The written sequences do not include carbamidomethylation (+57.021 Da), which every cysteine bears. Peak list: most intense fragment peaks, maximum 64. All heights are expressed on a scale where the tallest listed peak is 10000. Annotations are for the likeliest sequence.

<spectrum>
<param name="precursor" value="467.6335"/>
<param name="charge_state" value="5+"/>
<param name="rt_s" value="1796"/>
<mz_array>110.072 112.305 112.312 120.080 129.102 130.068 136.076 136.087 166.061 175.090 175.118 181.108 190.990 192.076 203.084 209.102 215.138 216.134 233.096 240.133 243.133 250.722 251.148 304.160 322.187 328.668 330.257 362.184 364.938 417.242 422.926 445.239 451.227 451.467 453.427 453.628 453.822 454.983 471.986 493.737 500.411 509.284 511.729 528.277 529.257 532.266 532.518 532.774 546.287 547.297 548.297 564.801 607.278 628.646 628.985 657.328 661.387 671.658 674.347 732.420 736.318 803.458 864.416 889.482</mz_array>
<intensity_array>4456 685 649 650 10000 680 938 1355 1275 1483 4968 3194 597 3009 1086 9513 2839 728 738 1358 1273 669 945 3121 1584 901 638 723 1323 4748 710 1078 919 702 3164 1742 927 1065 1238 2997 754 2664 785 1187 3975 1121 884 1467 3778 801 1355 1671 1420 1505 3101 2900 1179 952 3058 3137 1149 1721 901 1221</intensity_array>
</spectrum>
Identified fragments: 175.118 -> y1, 304.160 -> y2, 417.242 -> y3, 546.287 -> y4, 674.347 -> y5, 889.482 -> y7, 445.239 -> y7++, 509.284 -> y8++, 628.646 -> y15+++, 671.658 -> y16+++, 453.427 -> y18^5, 209.102 -> b2, 322.187 -> b3, 451.227 -> b4, 529.257 -> b9++, 528.277 -> y4-H2O, 328.668 -> y5-H2O++, 564.801 -> y9-H2O++, 181.108 -> a2, 215.138 -> int LE-CO, 216.134 -> int KS, 243.133 -> int LE, 251.148 -> int HL, 110.072 -> Imm-H, 136.076 -> Imm-Y, 453.628 -> y18^5 iso1, 628.985 -> y15+++ iso1
Proposed peptide: AHLEYRSAEMEKSKQELER (secure, 99%)
Source protein: Tripartite motif-containing protein 16 (TRIM16, O95361) | Position in protein: 253-271 | Organism: Homo sapiens | Measured neutral mass: 2333.131 Da | Residues the ladder does not order: Y5-E9, M10-E11, S13-K14

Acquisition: Species: Homo sapiens. Protease used: trypsin. Frag. method: HCD.